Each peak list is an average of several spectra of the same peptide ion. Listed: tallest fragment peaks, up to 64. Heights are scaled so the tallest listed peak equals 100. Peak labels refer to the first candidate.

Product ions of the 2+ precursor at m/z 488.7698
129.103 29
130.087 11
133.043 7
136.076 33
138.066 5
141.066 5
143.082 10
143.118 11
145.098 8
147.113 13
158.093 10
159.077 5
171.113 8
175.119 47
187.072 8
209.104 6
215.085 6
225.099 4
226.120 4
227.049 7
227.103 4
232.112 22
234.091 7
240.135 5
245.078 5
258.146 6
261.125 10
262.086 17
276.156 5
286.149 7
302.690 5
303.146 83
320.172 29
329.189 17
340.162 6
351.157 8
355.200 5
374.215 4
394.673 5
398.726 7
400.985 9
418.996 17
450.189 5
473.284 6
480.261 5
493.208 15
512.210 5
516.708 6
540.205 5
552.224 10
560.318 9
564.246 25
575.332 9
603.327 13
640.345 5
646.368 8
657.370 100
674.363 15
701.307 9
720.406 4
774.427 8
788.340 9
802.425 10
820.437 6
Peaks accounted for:
136.08: Y immonium
143.12: int VA-CO
158.09: y1-NH3
171.11: int VA
175.12: y1
240.14: int SVA-H2O
258.15: int SVA
286.15: y2-NH3
303.15: b2-NH3
320.17: b2
329.19: y6++
355.20: int PSVA
374.22: y3
398.73: y7-NH3++
473.28: y4
480.26: precursor-NH3++
560.32: y5
575.33: a5
603.33: b5
640.35: y6-NH3
646.37: a6
657.37: y6
674.36: b6
774.43: a7
802.43: b7
Peptide call: YRPSVAQR [near certain]
PTMs: none
Formula: C42H69N15O12
Calculated monoisotopic mass: 975.5250 Da
Intensity explained: 57%
Backbone bonds with an ion: 6 of 7

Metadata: The sample material stems from Escherichia coli. The experiment used HCD for fragmentation.